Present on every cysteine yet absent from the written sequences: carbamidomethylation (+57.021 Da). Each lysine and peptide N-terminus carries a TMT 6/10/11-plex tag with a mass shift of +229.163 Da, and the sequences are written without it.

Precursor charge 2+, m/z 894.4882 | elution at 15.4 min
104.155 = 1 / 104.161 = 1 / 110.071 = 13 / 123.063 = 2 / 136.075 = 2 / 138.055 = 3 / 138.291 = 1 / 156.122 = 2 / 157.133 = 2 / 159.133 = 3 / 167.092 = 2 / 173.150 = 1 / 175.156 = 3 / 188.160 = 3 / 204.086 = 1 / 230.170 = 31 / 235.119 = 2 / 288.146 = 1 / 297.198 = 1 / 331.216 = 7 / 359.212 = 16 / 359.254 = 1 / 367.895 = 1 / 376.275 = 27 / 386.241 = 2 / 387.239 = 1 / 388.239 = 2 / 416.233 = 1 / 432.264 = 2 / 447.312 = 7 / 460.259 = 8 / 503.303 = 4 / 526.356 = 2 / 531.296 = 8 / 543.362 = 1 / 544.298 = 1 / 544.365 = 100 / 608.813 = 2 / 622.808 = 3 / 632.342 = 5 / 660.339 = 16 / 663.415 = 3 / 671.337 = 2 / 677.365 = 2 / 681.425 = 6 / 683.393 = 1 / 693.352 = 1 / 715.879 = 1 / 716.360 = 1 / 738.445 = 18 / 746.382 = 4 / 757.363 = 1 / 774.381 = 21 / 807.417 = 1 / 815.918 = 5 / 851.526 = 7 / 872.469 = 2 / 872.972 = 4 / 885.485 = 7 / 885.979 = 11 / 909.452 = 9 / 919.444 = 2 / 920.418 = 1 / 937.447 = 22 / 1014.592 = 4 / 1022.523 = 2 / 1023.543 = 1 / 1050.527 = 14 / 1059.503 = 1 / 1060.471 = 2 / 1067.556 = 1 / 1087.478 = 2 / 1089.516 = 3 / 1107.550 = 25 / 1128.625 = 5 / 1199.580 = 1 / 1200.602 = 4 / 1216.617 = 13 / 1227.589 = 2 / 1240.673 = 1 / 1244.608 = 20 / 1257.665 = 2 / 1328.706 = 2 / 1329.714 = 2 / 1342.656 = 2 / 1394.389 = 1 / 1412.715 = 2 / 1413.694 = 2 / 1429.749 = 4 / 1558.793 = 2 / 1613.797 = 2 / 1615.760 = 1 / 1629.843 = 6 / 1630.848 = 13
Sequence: ETAENYLGHPAK (prob. 99%)
Elemental formula: C74[13C]8H128N18[15N]2O24; Theoretical neutral mass: 1786.9619 Da; Mass error: -0.1 ppm; Intensity explained: 80%; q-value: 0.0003; From protein: Stress-70 protein, mitochondrial (HSPA9, Q5ZM98); Residues: 178-189; Species: Gallus gallus; Neutral mass: 1786.962 Da; Residues the ladder does not order: none
Peak identities: 376.275 (y1+ +K) | 447.312 (y2+ +A) | 544.365 (y3+ +P) | 681.425 (y4+ +H) | 738.445 (y5+ +G) | 851.526 (y6+ +L) | 1014.592 (y7+ +Y) | 1128.625 (y8+ +N) | 1328.706 (y10+ +AE) | 1429.749 (y11+ +T) | 359.212 (b1+ +E) | 460.259 (b2+ +T) | 531.296 (b3+ +A) | 660.339 (b4+ +E) | 774.381 (b5+ +N) | 937.447 (b6+ +Y) | 1050.527 (b7+ +L) | 1107.550 (b8+ +G) | 1244.608 (b9+ +H) | 622.808 (b9++) | 671.337 (b10++ +P) | 526.356 (y3-H2O+) | 663.415 (y4-H2O+) | 920.418 (b6-NH3+) | 1227.589 (b9-NH3+) | 331.216 (a1+) | 432.264 (a2+) | 503.303 (a3+) | 632.342 (a4+) | 746.382 (a5+) | 909.452 (a6+) | 1216.617 (a9+) | 885.485 (prec-H2O++) | 885.979 (prec-NH3++) | 235.119 (internal-HP) | 110.071 (Imm-H) | 136.075 (Imm-Y) | 230.170 (cleaved tag) | 1329.714 (y10+ M+1)

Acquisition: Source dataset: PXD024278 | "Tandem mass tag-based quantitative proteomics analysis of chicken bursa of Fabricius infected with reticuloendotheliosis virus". The specimen is from Gallus gallus. The study examines how reticuloendotheliosis virus infection changes the proteome of the chicken bursa of Fabricius over time. Uninfected control chickens were compared with chickens 7, 14, 21 and 28 days after intraperitoneal infection, three chickens per group, using TMT labelling with all groups pooled in each multiplexed set. Bursa ground in liquid nitrogen, TCA/acetone precipitation, SDS lysis, trypsin digestion, TMT labelling and pooling, high-pH reversed-phase fractionation into 6 fractions; nanoLC (EASY-nLC 1000) Q Exactive Plus DDA. Cleavage enzyme: trypsin. The spectra come from Q Exactive Plus, and fragmentation was by HCD.